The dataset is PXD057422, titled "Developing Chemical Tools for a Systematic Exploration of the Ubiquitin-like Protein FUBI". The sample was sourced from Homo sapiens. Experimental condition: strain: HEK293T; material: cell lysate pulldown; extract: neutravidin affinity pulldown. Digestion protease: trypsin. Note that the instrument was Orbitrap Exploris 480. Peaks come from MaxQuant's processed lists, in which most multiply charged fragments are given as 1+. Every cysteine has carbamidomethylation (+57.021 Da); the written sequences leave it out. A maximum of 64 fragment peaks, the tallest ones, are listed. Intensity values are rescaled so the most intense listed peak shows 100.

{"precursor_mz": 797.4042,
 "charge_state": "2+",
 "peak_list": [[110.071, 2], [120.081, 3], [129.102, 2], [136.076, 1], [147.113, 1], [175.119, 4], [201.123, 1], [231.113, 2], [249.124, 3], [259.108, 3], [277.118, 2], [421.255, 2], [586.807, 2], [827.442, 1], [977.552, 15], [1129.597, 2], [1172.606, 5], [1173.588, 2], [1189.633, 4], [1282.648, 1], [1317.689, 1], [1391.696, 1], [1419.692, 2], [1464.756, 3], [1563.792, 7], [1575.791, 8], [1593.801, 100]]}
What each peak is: 120.081 imm F | 175.119 y1 | 249.124 a2 | 259.108 b2-H2O | 277.118 b2 | 421.255 y3 | 586.807 y10-NH3++ | 977.552 y8 | 1172.606 y10-NH3 | 1189.633 y10 | 1317.689 y11 | 1391.696 a12 | 1419.692 b12 | 1464.756 y12 | 1593.801 parent
Candidate: [Acetyl]-SFQPDTGRIEVFR 0.85 / anything else 0.15
Formula: C71H108N20O22
Error: -0.5 ppm
Share of listed intensity explained: 83%
Neutral mass: 1592.794 Da
Order taken from the database: P4-D5, T6-E10, V11-F12